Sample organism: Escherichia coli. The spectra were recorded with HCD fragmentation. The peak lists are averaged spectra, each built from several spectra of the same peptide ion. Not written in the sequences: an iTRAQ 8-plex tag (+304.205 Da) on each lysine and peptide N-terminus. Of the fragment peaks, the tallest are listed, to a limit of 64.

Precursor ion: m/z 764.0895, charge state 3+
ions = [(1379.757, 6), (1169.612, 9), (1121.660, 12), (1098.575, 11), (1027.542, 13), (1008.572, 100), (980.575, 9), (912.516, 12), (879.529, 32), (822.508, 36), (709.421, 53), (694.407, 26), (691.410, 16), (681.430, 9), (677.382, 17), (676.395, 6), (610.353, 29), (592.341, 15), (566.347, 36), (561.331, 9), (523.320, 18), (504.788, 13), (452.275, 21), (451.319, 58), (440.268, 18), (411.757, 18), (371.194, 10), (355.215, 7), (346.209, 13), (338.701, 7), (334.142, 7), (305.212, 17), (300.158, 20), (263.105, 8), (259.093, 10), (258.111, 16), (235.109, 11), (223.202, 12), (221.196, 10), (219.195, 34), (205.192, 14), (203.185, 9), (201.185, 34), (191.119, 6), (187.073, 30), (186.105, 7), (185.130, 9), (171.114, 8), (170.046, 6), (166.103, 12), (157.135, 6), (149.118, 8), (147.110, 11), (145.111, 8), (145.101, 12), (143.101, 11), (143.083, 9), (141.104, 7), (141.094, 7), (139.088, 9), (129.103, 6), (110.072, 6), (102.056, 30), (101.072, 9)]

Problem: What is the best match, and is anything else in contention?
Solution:
#1 FASVLGEIAADFAQDK (0.99)

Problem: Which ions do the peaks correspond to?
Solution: y1 = 451.319 | y2 = 566.347 | y3 = 694.407 | y5 = 912.516 | y6 = 1027.542 | y7 = 1098.575 | y8 = 1169.612 | b2 = 523.320 | b3 = 610.353 | b4 = 709.421 | b5 = 822.508 | b6 = 879.529 | b7 = 1008.572 | b8 = 1121.660 | y3-H2O = 676.395 | y3-NH3 = 677.382 | y3-H2O++ = 338.701 | b3-H2O = 592.341 | b4-H2O = 691.410 | a4 = 681.430 | a7 = 980.575 | AA internal = 143.083 | IA-CO internal = 157.135 | LG internal = 171.114 | IA internal = 185.130 | GE internal = 187.073 | DF-CO internal = 235.109 | AAD internal = 258.111 | DF internal = 263.105 | LGE internal = 300.158 | ADF internal = 334.142 | GEIA internal = 371.194 | imm Q = 101.072 | imm E = 102.056 | whole tag = 305.212

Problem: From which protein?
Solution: N-methyl-L-tryptophan oxidase (solA, P40874), residues 342 to 357.

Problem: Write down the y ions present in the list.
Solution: y1, y2, y3, y5, y6, y7 and y8.

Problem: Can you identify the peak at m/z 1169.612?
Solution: The peak at m/z 1169.612 comes from y8, that is, the last 8 residues (AADFAQDK), charge 1+.

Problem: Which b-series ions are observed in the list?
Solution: b2, b3, b4, b5, b6, b7 and b8.